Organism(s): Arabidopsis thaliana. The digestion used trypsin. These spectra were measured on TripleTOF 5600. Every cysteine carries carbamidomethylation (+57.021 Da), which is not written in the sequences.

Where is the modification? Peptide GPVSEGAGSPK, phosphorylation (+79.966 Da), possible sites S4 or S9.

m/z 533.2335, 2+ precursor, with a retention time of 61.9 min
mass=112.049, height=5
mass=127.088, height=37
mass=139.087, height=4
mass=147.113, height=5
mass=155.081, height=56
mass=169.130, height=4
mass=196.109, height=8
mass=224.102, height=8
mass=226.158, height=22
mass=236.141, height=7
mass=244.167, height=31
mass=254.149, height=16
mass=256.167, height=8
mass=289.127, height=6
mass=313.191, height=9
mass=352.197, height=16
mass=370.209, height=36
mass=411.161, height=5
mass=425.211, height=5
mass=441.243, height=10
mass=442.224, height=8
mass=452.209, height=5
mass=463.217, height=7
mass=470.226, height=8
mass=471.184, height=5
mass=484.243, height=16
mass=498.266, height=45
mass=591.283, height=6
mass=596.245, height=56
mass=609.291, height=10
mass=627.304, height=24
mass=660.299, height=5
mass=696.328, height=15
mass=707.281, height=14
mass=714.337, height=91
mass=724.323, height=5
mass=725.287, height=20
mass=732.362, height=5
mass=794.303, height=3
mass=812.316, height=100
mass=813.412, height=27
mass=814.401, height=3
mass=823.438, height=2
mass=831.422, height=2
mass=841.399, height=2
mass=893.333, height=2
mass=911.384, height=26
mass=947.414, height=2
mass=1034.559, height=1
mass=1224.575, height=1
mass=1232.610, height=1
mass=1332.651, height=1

S9 is the site: GPVSEGAGS[Phospho]PK. On the basis of b5 at 470.226, y6 at 596.245 and y7 at 725.287, the site that fits is S9, not S4.

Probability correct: 0.99
What each peak is:
a2 127.088
y1 147.113
b2 155.081
a3 226.158
b3-H2O 236.141
y2 244.167
b3 254.149
y3-H3PO4 313.191
y4-H3PO4 370.209
y3 411.161
y5-H3PO4 441.243
b5-H2O 452.209
b5 470.226
precursor-H3PO4++ 484.243
y6-H3PO4 498.266
y6 596.245
y7-H3PO4 627.304
y7-H2O 707.281
y8-H3PO4 714.337
b9-H3PO4 724.323
y7 725.287
y8-H2O 794.303
y8 812.316
y9-H3PO4 813.412
y9 911.384